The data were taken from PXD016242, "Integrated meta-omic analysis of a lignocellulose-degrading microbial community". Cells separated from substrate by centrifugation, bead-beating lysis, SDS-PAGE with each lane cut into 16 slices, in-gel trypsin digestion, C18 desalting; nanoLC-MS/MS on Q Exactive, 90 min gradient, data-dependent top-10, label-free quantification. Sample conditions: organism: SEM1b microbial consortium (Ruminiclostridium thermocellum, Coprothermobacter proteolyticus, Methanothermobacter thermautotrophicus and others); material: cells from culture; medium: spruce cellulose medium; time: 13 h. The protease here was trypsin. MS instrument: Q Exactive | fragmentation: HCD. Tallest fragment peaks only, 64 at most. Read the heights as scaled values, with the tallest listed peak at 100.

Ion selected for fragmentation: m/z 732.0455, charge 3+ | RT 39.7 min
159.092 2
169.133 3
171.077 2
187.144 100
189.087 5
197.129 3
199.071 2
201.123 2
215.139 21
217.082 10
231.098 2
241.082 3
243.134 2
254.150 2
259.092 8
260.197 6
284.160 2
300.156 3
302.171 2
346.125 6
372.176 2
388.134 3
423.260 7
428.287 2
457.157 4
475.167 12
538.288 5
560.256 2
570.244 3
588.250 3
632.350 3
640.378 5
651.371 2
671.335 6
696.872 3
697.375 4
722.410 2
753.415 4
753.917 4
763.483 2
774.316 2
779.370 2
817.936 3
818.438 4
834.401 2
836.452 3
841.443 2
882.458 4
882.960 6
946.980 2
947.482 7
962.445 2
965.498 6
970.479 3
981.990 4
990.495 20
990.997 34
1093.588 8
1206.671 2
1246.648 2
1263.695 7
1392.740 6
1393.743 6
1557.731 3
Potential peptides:
1. TLSEEEIQ[Deamidated]GIKENALDYIK 0.99
PTMs: deamidation on Q8; Monoisotopic mass: 2193.1053 Da; Precursor mass error: +4.3 ppm; Matched intensity: 87%; Source protein: Putative carbonic anhydrase (paaY, B5Y950); Position in protein: 142-160; Taxon: Coprothermobacter proteolyticus; Order not shown by the fragments: T1-L2, I18-K19
Explained peaks: y2 +IK at 260.197 | y3 +Y at 423.260 | y4 +D at 538.288 | y5 +L at 651.371 | y6 +A at 722.410 | y7 +N at 836.452 | y8 +E at 965.498 | y9 +K at 1093.588 | y10 +I at 1206.671 | y11 +G at 1263.695 | y11^2+ at 632.350 | y12 +Q[Deamidated] at 1392.740 | y12^2+ at 696.872 | y13^2+ +I at 753.415 | y14^2+ +E at 817.936 | y15^2+ +E at 882.458 | y16^2+ +E at 946.980 | y17^2+ +S at 990.495 | b2 +TL at 215.139 | b3 +S at 302.171 | b5 +EE at 560.256 | y7-18 at 818.438 | y8-18 at 947.482 | y17-17^2+ at 981.990 | b2-18 at 197.129 | b3-18 at 284.160 | a2 at 187.144 | int(SE-28) at 189.087 | int(SE-18) at 199.071 | int(LS) at 201.123 | int(SE) at 217.082 | int(EE-28) at 231.098 | int(EE-18) at 241.082 | int(EI) at 243.134 | int(EE) at 259.092 | int(IQ[Deamidated]G) at 300.156 | int(SEE) at 346.125 | int(EEI) at 372.176 | int(EEE) at 388.134 | int(SEEE) at 475.167 | y12^2+ isotope at 697.375 | y13^2+ isotope at 753.917 | y15^2+ isotope at 882.960 | y17^2+ isotope at 990.997 | y12 isotope at 1393.743